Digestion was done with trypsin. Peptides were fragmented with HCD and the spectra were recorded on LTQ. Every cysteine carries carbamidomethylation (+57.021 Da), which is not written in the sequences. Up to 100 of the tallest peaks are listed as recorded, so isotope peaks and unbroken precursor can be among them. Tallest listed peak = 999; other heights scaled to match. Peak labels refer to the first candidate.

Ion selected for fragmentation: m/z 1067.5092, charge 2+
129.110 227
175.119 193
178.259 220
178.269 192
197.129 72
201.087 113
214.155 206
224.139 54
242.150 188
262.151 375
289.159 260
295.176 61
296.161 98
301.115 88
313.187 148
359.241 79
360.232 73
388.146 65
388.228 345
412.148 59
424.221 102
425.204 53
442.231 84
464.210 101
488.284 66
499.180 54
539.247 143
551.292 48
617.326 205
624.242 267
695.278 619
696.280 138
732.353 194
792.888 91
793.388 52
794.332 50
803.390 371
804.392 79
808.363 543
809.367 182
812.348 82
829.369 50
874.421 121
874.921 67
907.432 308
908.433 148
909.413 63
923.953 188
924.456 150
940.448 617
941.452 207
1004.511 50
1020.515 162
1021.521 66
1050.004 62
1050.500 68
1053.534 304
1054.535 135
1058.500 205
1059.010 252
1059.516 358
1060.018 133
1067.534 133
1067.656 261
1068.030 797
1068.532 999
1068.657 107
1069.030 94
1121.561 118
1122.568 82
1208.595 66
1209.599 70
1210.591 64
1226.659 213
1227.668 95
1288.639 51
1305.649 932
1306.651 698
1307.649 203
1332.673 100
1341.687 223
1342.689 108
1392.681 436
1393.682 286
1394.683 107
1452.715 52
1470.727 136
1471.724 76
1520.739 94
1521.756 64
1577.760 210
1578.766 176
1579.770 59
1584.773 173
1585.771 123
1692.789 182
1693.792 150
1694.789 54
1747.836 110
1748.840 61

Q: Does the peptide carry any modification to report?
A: Yes. Present: deamidation on N5.

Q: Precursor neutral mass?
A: The calculation (m/z − 1.00728) × 2 returns 2133.004 Da.

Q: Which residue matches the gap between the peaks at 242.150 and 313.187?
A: The spacing of 71.037 matches alanine (A), whose residue mass is 71.037.

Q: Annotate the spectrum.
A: y1 = 175.119, internal AE = 201.087, a2 = 214.155, b2-H2O = 224.139, b2 = 242.150, y2 = 262.151, b3-H2O = 295.176, b3-NH3 = 296.161, internal N[Deamidated]GQ = 301.115, b3 = 313.187, internal N[Deamidated]GQS = 388.146, b4-H2O = 424.221, b4-NH3 = 425.204, b4 = 442.231, y4 = 464.210, b5-H2O = 539.247, y5 = 624.242, y6 = 695.278, y6 iso1 = 696.280, y7 = 808.363, y7 iso1 = 809.367, b8-NH3 = 812.348, b8 = 829.369, y8 = 907.432, y8 iso1 = 908.433, y9 = 1020.515, y9 iso1 = 1021.521, prec-H2O++ = 1058.500, prec-H2O++ iso1 = 1059.010, prec-H2O++ iso2 = 1059.516, prec-H2O++ iso3 = 1060.018, y10 = 1121.561, y10 iso1 = 1122.568, y11 = 1208.595, y11 iso1 = 1209.599, y12 = 1305.649, y12 iso1 = 1306.651, y12 iso2 = 1307.649, y13 = 1392.681, y13 iso1 = 1393.682, y13 iso2 = 1394.683, y14 = 1520.739, y15 = 1577.760, y15 iso1 = 1578.766, y15 iso2 = 1579.770, y16 = 1692.789, y16 iso1 = 1693.792, y16 iso2 = 1694.789

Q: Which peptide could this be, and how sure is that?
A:
1. QLAEN[Deamidated]GQSPSTLVIACSDSR | 99%

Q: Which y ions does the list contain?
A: y1, y2, y4, y5, y6, y7, y8, y9, y10, y11, y12, y13, y14, y15 and y16.

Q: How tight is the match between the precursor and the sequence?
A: With a calculated m/z of 1067.5077, the error comes to +1.4 ppm.

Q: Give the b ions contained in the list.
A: b2, b3, b4 and b8.